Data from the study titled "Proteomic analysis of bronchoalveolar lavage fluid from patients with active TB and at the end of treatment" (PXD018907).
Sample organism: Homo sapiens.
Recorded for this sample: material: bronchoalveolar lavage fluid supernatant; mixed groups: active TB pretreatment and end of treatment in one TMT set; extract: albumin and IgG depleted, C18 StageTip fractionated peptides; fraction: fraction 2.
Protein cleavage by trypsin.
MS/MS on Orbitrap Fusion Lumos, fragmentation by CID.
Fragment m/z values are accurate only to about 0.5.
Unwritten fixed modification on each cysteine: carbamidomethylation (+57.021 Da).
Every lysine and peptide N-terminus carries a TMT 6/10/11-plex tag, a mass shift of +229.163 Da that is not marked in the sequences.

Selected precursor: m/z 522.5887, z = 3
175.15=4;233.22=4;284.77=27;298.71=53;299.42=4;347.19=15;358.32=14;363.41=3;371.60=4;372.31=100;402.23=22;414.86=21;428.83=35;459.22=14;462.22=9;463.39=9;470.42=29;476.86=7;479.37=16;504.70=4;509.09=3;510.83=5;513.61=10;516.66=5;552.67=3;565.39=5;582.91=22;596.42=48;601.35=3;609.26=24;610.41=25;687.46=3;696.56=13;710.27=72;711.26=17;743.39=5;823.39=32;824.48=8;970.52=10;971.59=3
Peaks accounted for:
* 175.15 = y1 +R
* 347.19 = y3 +GD
* 462.22 = y4 +D
* 609.26 = y5 +F
* 710.27 = y6 +T
* 823.39 = y7 +I
* 970.52 = y8 +F
* 582.91 = y10^2 +GH
* 402.23 = b2 +GD
* 459.22 = b3 +G
* 596.42 = b4 +H
* 298.71 = b4^2
* 743.39 = b5 +F
* 372.31 = b5^2
* 428.83 = b6^2 +I
* 479.37 = b7^2 +T
* 552.67 = b8^2 +F
* 610.41 = b9^2 +D
* 696.56 = b11^2 +GD
* 476.86 = y8-H2O^2
* 470.42 = b7-H2O^2
* 601.35 = b9-H2O^2
* 687.46 = b11-H2O^2
* 516.66 = p-H2O^3
* 711.26 = y6 M+1
* 824.48 = y7 M+1
* 971.59 = y8 M+1
Putative peptide: GDGHFITFDGDR (prob. 99%)
PTMs: only the fixed ones; Molecular formula: C66[13C]4H101N18[15N]O22; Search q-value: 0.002; Source protein: Mucin-5B (MUC5B, Q9HC84); Protein positions: 899-910; Measured neutral mass: 1564.744 Da; Residues whose order the peaks leave open: G1-D2, G10-D11